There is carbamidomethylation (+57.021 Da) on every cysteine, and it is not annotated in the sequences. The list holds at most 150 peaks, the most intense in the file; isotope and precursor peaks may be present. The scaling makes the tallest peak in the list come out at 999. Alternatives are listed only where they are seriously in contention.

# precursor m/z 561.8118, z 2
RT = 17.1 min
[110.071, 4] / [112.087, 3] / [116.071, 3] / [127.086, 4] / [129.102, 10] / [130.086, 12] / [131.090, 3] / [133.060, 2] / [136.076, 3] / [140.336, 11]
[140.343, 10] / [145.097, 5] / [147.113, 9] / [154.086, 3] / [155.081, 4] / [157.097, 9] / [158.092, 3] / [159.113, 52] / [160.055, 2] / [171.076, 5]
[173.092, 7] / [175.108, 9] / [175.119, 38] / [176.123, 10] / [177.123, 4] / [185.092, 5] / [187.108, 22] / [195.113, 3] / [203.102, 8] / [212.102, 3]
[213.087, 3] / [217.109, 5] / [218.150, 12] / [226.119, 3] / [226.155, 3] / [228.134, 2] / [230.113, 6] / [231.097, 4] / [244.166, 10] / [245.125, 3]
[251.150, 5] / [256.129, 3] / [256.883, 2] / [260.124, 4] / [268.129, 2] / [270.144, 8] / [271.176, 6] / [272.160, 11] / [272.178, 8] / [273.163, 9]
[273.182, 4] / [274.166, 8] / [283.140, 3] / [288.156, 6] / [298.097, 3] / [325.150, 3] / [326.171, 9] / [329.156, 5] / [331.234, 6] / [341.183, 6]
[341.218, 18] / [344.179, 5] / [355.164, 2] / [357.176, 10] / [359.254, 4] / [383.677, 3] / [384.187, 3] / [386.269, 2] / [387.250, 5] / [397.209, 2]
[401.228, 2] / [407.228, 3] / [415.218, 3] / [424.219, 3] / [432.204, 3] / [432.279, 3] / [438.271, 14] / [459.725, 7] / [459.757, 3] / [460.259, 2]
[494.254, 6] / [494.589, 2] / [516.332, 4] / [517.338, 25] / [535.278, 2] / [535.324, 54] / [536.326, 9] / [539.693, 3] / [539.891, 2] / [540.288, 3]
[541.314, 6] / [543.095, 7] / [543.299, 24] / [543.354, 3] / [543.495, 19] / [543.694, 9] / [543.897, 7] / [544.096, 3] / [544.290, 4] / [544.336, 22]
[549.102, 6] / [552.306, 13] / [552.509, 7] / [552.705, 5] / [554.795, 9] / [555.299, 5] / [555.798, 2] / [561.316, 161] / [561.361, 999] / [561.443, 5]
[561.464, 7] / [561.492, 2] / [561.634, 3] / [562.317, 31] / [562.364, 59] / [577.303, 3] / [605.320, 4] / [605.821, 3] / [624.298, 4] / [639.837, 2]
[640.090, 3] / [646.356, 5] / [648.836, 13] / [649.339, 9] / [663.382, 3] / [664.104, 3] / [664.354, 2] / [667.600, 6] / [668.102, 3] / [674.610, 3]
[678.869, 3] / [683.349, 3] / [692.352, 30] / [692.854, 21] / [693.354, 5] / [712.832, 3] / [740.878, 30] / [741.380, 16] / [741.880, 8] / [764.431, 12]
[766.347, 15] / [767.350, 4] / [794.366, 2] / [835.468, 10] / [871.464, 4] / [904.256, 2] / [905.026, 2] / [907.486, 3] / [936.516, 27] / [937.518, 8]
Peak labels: {"129.102": "y1-H2O", "130.086": "y1-NH3", "131.090": "y1-NH3 isotope", "147.113": "y1", "159.113": "a2", "187.108": "b2", "226.155": "y2-H2O", "244.166": "y2", "270.144": "b3-H2O", "272.160": "internal-VTA", "288.156": "b3", "341.183": "b4-H2O", "341.218": "y3", "424.219": "internal-TQPP", "438.271": "y4", "459.757": "y9-H2O++", "460.259": "y9-H2O++ isotope", "535.324": "y5", "536.326": "y5 isotope", "646.356": "y6-NH3", "663.382": "y6", "764.431": "y7", "835.468": "y8", "936.516": "y9", "937.518": "y9 isotope"}
Call: SVTATQPPPPK
Posterior probability: 0.99
Modified residues: none; Molecular formula: C50H83N13O16; Theoretical neutral mass: 1121.6081 Da; Mass error: +0.9 ppm; Explained intensity: 14%; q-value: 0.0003; Protein's organism: Phaffia rhodozyma; Precursor neutral mass: 1121.609 Da; Order taken from the database: S1-V2

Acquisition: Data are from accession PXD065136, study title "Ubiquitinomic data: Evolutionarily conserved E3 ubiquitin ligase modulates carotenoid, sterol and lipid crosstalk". The sample analysed here came from Phaffia rhodozyma. Experimental condition: strain: CBS 6938; material: cells; time: 12 h culture; extract: K-ε-GG ubiquitin remnant peptide enrichment. Proteolysis was carried out with trypsin. Spectra from Q Exactive HF-X, fragmentation method HCD.